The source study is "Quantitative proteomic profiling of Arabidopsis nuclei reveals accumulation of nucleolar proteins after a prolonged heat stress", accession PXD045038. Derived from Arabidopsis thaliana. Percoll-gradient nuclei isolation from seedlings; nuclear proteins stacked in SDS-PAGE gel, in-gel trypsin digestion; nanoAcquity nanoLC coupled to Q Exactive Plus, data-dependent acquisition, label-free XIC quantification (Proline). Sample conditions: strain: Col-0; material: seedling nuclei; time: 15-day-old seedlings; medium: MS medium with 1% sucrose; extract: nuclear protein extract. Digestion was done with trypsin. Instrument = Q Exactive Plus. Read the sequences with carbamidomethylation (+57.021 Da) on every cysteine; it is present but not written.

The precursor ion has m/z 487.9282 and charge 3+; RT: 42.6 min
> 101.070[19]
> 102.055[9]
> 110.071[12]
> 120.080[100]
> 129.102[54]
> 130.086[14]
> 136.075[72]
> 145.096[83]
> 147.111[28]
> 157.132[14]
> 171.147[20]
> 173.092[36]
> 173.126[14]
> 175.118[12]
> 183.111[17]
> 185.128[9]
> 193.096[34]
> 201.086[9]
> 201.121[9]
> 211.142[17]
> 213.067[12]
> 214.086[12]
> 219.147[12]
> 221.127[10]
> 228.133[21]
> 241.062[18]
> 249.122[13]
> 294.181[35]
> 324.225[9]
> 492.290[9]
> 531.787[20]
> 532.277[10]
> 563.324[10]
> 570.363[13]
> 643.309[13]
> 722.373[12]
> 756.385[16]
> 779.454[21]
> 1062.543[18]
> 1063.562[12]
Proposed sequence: TALNPDKWLEFK [90%]
Modifications: none; Chemical formula: C69H104N16O19; Calculated monoisotopic mass: 1460.7664 Da; Precursor mass error: -2.5 ppm
Marked peaks: {"102.055": "imm(E)", "120.080": "imm(F)", "129.102": "y_1-H2O", "130.086": "y_1-NH3", "145.096": "a_2", "147.111": "y_1", "173.092": "b_2", "294.181": "y_2", "531.787": "y_8²⁺", "722.373": "y_5", "1062.543": "y_8"}